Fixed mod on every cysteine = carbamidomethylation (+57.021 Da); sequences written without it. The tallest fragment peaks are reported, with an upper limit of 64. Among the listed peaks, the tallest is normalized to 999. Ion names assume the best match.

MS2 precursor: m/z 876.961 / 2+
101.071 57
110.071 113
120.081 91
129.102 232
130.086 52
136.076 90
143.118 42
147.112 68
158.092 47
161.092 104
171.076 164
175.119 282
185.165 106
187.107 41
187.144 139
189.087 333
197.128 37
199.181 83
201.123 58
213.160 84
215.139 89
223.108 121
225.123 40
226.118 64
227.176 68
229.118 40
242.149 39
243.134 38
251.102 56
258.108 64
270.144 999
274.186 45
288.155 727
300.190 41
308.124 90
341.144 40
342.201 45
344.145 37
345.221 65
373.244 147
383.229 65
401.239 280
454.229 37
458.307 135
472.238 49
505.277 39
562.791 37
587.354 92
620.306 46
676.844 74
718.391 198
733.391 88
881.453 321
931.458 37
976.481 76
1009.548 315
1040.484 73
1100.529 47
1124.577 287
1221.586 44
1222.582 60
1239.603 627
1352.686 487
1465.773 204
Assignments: 136.076 is imm(Y) | 158.092 is y1-NH3+ | 161.092 is a2+ | 171.076 is b2-H2O+ | 175.119 is y1+ | 185.165 is int. VI-CO | 187.107 is int. SV | 189.087 is b2+ | 199.181 is int. II-CO | 201.123 is int. ID-CO | 213.160 is int. VI | 215.139 is int. EL-CO | 225.123 is int. EL-H2O | 227.176 is int. II | 229.118 is int. ID | 243.134 is int. EL | 270.144 is b3-H2O+ | 274.186 is y2+ | 288.155 is b3+ | 300.190 is int. SVI | 342.201 is int. IID | 344.145 is int. IDD | 345.221 is y3+ | 373.244 is a4+ | 383.229 is b4-H2O+ | 401.239 is b4+ | 458.307 is y4+ | 472.238 is int. IDDK | 505.277 is y8++ | 562.791 is y9++ | 587.354 is y5+ | 620.306 is y10++ | 676.844 is y11++ | 718.391 is y6+ | 733.391 is y12++ | 881.453 is y7+ | 1009.548 is y8+ | 1124.577 is y9+ | 1221.586 is y10-H2O+ | 1222.582 is y10-NH3+ | 1239.603 is y10+ | 1352.686 is y11+ | 1465.773 is y12+
Proposed peptides:
- TSVIIDDKYMELAVR: firm
Modifications: none
Chemical formula: C77H129N19O25S
Calculated monoisotopic mass: 1751.9128 Da
Matched intensity: 82%
Cleavages seen: 13 of 14
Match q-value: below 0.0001
Protein match: Aspartokinase (L490_1512, A0ABR4R9W2)
Location: 400-414
Organism: Bordetella bronchiseptica
Measured neutral mass: 1751.907 Da
Order not fixed by the main ion series: T1-S2

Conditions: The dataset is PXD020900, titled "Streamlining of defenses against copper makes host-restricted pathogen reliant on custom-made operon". This one is from Bordetella bronchiseptica. Recorded for this sample: material: cells; medium: Stainer-Scholte medium. The proteins had been digested by trypsin. MS/MS acquired on Q Exactive.